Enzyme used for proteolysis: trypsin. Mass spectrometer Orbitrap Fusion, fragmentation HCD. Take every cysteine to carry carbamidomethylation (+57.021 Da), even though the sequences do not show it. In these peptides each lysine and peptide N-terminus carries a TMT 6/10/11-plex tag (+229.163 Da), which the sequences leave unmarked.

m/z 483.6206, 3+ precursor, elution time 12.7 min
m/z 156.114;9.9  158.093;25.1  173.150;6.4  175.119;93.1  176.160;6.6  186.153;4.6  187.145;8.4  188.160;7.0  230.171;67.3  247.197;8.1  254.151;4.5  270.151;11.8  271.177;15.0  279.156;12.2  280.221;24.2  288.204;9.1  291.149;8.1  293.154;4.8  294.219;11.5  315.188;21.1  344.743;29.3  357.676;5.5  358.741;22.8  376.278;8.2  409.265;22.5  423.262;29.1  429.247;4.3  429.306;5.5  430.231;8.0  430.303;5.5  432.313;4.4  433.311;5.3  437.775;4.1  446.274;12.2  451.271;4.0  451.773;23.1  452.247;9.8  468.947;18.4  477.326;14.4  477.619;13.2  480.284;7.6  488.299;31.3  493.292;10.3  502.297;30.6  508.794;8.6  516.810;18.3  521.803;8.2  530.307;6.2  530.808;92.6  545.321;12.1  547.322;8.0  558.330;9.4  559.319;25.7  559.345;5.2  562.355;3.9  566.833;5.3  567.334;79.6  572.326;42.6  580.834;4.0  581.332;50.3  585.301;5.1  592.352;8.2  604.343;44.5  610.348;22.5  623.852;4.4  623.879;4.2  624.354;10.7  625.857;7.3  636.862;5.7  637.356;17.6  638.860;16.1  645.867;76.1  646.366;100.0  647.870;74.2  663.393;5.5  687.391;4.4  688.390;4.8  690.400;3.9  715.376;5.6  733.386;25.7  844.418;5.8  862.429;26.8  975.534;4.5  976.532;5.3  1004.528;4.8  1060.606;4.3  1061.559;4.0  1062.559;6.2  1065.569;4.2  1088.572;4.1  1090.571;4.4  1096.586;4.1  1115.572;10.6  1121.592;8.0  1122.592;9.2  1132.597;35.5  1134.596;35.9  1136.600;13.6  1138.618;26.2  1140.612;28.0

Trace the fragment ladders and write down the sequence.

The precursor at m/z 483.6206, charge 3+, has a neutral mass of 1447.840 Da.

y series, read from the C-terminus, starting from water plus a proton (19.018):
y1 175.119: +156.101 = R
y2 288.204: +113.085 = L/I
y4 446.274: +158.070 = perhaps A + S, or G + T (order unknown)
y5 547.322: +101.048 = T
y6 604.343: +57.021 = G
y7 733.386: +129.043 = E
y8 862.429: +129.043 = E
Between the last y ion and the whole peptide (MH+): 586.42 = K(+229.16) with the terminal +229.16

Sequence with mass gaps: KEEGT[gap 158.070]LR. Read L as L or I.

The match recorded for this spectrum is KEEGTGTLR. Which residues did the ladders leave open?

158.070 = GT (calculated 158.069)
Whole peptide: calculated 1447.840 Da, measured 1447.840.

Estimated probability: 99%
Interpreted peaks:
mz,ion
158.093,y1-NH3
175.119,y1
230.171,cleaved tag
271.177,y2-NH3
288.204,y2
294.219,b1²⁺
358.741,b2²⁺
423.262,b3²⁺
429.247,y4-NH3
446.274,y4
451.773,b4²⁺
477.619,precursor-H2O³⁺
493.292,b5-H2O²⁺
502.297,b5²⁺
521.803,b6-H2O²⁺
530.808,b6²⁺
547.322,y5
572.326,b7-H2O²⁺
581.332,b7²⁺
604.343,y6
715.376,y7-H2O
733.386,y7
844.418,y8-H2O
862.429,y8
1060.606,b6